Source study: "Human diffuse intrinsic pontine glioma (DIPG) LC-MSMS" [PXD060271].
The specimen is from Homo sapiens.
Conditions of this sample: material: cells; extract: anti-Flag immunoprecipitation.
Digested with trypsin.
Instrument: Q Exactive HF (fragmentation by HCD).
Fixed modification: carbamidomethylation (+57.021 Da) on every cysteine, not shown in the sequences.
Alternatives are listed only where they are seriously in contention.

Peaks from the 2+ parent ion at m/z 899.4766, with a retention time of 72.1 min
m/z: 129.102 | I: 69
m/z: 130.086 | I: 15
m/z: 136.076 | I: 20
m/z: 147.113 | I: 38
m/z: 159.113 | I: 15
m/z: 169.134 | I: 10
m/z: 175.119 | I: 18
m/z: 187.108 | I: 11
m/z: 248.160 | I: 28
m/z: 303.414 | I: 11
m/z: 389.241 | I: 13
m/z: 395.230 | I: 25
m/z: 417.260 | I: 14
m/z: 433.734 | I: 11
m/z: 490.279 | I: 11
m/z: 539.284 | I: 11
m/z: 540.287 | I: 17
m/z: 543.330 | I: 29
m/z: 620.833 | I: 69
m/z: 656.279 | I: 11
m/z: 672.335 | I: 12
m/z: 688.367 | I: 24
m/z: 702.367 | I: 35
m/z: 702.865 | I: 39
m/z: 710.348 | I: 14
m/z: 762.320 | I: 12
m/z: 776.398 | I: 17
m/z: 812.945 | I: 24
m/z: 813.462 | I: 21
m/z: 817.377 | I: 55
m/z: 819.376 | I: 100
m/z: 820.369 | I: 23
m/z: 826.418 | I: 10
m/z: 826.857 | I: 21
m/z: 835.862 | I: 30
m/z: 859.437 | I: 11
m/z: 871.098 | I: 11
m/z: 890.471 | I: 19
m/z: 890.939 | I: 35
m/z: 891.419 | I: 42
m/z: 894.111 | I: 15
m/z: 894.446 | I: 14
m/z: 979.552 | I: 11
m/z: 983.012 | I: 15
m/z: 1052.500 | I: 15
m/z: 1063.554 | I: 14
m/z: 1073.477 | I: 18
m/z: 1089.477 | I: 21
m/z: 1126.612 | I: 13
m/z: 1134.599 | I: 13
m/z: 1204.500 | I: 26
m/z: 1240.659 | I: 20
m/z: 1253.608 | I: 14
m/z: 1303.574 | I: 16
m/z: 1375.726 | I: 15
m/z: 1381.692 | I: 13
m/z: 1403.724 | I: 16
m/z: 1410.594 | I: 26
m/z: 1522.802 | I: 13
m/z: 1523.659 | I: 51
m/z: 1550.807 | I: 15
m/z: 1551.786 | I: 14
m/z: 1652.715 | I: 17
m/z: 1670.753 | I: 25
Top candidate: FLRPQHSLFNYFTK (confidence 99%)
Mods: none
Calculated monoisotopic mass: 1796.9362 Da
Precursor error: +1.3 ppm
Share of listed intensity explained: 38%
Backbone bonds with an ion: 8 of 13
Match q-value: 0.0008
Protein match: Splicing factor 3A subunit 1 (SF3A1, Q15459)
Observed mass: 1796.939 Da
Stretches of unproven order: F1-R3, P4-S7
Labelled peaks:
y1-H2O	129.102
y1-NH3	130.086
Imm-Y	136.076
y1	147.113
y2	248.160
y3	395.230
b3	417.260
b7 2+	433.734
b8 2+	490.279
y4-H2O	540.287
b10 2+	620.833
y5	672.335
b11 2+	702.367
b11 2+ iso1	702.865
b13 2+	826.418
parent-H2O 2+	890.471
b8	979.552
b9	1126.612
b10	1240.659
a11	1375.726
y11	1381.692
b11	1403.724
a12	1522.802
b12	1550.807